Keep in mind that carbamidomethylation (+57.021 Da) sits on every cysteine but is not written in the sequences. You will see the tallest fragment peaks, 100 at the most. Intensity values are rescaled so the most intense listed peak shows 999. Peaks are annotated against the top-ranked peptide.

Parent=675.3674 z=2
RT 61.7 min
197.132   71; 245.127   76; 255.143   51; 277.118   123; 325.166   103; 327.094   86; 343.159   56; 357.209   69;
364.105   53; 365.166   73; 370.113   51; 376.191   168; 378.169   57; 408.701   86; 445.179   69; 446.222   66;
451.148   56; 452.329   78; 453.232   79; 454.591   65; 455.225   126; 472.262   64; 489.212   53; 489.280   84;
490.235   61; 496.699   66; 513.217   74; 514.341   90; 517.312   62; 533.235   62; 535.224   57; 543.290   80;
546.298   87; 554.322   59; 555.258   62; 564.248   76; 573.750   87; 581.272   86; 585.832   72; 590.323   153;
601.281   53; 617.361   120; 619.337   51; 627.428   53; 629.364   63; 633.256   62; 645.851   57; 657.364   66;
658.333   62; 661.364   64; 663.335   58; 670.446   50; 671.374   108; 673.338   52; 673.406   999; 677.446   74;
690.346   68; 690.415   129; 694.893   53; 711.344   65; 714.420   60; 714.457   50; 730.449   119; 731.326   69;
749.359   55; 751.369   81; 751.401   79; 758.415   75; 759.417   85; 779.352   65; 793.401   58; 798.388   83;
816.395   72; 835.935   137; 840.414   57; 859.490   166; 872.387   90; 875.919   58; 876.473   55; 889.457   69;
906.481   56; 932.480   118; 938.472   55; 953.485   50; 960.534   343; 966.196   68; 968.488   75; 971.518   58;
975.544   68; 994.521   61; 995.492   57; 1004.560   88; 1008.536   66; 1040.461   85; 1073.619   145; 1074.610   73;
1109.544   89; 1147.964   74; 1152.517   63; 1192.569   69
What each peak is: 245.127 y2-NH3, 277.118 b2, 357.209 y6-NH3²⁺, 472.262 y8-NH3²⁺, 617.361 y5, 730.449 y6, 859.490 y7, 960.534 y8, 1073.619 y9
Interpretation: EFLTEIELLSR
Match probability: 0.90
Mods: none; Elemental formula: C61H100N14O20; Calculated mass: 1348.7238 Da; Cleavages seen: 5 of 10; Precursor neutral mass: 1348.720 Da

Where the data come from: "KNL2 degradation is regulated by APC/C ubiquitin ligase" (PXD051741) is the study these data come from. Species sampled: Arabidopsis thaliana. Conditions of this sample: extract: IgG bead affinity purification, in-gel tryptic digest. Peptides were generated by digestion with trypsin. Instrument | maXis.